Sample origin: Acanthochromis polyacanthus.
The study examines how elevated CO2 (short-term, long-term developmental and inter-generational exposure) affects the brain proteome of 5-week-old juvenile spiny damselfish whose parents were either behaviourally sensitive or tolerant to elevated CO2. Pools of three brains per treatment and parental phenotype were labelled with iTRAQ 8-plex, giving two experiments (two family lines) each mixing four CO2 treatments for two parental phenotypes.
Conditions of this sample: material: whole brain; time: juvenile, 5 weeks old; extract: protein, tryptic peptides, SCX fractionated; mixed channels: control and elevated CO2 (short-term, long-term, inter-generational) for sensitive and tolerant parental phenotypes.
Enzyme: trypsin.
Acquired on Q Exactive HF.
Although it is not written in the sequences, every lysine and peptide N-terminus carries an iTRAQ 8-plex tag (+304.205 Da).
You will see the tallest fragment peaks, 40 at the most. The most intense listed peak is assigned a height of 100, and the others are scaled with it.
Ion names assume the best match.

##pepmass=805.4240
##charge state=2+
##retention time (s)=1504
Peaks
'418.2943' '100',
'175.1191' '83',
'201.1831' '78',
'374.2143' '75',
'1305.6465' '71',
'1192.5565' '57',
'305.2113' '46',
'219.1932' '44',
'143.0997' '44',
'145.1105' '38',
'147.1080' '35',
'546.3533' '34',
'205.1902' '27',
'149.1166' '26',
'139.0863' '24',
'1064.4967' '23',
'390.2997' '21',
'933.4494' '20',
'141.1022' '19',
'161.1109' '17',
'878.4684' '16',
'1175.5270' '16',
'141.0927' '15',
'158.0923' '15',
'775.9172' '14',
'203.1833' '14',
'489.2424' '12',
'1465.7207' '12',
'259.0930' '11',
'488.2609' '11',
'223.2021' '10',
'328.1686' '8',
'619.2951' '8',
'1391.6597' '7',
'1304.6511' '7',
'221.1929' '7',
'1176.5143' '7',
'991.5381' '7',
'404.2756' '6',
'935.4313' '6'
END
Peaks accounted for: y1-NH3 at 158.0923, y1 at 175.1191, whole tag at 305.2113, y3 at 374.2143, a1 at 390.2997, b1 at 418.2943, y4 at 488.2609, b2 at 546.3533, y5 at 619.2951, b5 at 878.4684, y8 at 933.4494, b6 at 991.5381, y9 at 1064.4967, y10-NH3 at 1175.5270, y10 at 1192.5565
Top candidate: IQMSNLMNQAR - secure
Modifications: only the fixed ones
Elemental formula: C59[13C]7H116N21[15N]O20S2
Error: -3.0 ppm
Bonds covered: 8 of 10
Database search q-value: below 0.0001
Precursor neutral mass: 1608.833 Da